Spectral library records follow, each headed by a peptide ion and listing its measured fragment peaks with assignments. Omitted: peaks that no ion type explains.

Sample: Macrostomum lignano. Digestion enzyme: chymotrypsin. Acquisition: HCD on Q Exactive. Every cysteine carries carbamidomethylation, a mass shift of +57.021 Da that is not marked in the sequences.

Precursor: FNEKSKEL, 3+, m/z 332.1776
<peaks>
peak 604.366 I=30 <y5>,
peak 476.272 I=23 <y4>,
peak 473.273 I=10 <internal EKSK>,
peak 424.229 I=22 <y7(2+)>,
peak 415.716 I=21 <y7-NH3(2+)>,
peak 389.239 I=12 <y3>,
peak 358.202 I=25 <y6-H2O(2+)>,
peak 345.176 I=26 <internal EKS>,
peak 327.166 I=20 <internal EKS-H2O>,
peak 262.118 I=16 <b2>,
peak 245.092 I=12 <b2-NH3>,
peak 244.093 I=16 <internal NE>,
peak 243.134 I=47 <y2-H2O>,
peak 226.082 I=16 <internal NE-H2O>,
peak 216.134 I=53 <internal KS>,
peak 216.098 I=34 <internal NE-CO>,
peak 198.124 I=12 <internal KS-H2O>,
peak 132.102 I=60 <y1>,
peak 120.081 I=1000 <imm. F>,
peak 102.055 I=44 <imm. E>
</peaks>
Assignment confidence: 99%